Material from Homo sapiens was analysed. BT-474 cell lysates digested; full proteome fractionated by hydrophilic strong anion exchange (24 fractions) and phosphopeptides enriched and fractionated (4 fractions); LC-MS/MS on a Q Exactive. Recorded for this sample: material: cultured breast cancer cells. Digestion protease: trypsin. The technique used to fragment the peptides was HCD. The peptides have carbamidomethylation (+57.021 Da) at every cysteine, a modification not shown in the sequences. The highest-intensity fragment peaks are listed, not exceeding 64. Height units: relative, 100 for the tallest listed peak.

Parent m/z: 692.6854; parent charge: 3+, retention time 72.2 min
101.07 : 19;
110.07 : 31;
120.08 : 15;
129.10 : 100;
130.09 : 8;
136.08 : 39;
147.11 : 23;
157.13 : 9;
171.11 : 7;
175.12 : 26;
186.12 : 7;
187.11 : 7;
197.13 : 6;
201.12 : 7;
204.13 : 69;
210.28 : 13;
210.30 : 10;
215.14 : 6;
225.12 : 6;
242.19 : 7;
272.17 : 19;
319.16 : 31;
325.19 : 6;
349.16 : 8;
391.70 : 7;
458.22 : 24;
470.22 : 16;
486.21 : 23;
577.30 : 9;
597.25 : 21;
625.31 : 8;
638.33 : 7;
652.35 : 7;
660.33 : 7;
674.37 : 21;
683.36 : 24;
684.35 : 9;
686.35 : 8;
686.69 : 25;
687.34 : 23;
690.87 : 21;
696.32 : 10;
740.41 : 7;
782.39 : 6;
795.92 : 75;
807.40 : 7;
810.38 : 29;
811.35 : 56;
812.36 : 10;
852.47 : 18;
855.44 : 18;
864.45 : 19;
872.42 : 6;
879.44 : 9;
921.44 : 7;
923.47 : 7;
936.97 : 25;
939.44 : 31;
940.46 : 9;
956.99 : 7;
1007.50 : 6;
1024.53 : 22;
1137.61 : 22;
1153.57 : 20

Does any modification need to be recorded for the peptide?
No, there is none to report.

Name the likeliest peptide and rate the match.
YGQHPNIITLKDVYDDGK [0.99]

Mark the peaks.
147.11 [y(1)+] | 204.13 [y(2)+] | 319.16 [y(3)+] | 597.25 [y(5)+] | 696.32 [y(6)+] | 811.35 [y(7)+] | 939.44 [y(8)+] | 470.22 [y(8)++] | 1153.57 [y(10)+] | 577.30 [y(10)++] | 795.92 [y(14)++] | 864.45 [y(15)++] | 956.99 [y(17)++] | 638.33 [y(17)+++] | 349.16 [b(3)+] | 486.21 [b(4)+] | 810.38 [b(7)+] | 923.47 [b(8)+] | 1024.53 [b(9)+] | 1137.61 [b(10)+] | 690.87 [b(12)++] | 740.41 [b(13)++] | 879.44 [b(15)++] | 936.97 [b(16)++] | 129.10 [y(1)-H2O+] | 130.09 [y(1)-NH3+] | 186.12 [y(2)-H2O+] | 187.11 [y(2)-NH3+] | 921.44 [y(8)-H2O+] | 625.31 [y(11)-NH3++] | 855.44 [y(15)-H2O++] | 1007.50 [b(9)-NH3+] | 458.22 [a(4)+] | 782.39 [a(7)+] | 686.69 [parent-H2O+++] | 197.13 [internal-IT-H2O] | 215.14 [internal-IT] | 242.19 [internal-LK] | 325.19 [internal-PNI] | 101.07 [Q immonium] | 110.07 [H immonium] | 136.08 [Y immonium]